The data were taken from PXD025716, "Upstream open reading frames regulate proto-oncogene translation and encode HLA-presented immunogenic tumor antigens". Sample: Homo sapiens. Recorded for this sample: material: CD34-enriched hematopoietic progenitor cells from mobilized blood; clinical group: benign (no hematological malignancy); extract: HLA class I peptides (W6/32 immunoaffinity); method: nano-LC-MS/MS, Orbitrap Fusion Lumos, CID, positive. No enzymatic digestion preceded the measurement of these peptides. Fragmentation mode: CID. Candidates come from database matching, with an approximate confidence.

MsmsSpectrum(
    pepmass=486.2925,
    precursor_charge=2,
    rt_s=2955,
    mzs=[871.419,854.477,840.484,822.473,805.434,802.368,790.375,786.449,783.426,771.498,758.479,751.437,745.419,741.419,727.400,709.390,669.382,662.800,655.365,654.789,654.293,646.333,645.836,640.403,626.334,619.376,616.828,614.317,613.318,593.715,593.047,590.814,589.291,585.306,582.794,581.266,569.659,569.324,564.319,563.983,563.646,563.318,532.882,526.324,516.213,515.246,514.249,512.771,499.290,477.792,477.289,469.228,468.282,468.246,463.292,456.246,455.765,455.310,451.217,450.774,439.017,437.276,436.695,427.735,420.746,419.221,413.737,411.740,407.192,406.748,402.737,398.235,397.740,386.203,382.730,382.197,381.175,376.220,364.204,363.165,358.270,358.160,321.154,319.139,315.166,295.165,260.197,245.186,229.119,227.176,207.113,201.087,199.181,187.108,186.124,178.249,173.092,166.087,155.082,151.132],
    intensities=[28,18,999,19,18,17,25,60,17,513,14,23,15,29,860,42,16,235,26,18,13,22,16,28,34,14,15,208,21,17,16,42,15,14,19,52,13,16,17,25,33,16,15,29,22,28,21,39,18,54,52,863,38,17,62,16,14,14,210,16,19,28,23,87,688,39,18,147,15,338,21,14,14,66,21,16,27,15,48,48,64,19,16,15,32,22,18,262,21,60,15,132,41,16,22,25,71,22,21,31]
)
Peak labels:
ion	m/z
y2 +LL	245.186
y3 +L	358.270
y7	771.498
y8++ +E	450.774
b2 +AE	201.087
b4 +GK	386.203
b5 +E	515.246
b6 +V	614.317
b7 +L	727.400
b7++	364.204
b8 +L	840.484
b8++	420.746
y2-H2O	227.176
b7-H2O	709.390
b8-H2O	822.473
b8-H2O++	411.740
a2	173.092
parent-H2O++	477.289
int GK	186.124
int EV	229.119
int EGK	315.166
parent-H2O++ M+1	477.792
Potential peptides:
  AEGKEVLLL (confidence 99%)
Modified residues: none
Formula: C44H78N10O14
Explained intensity: 56%
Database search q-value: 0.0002
Order taken from the database: G3-K4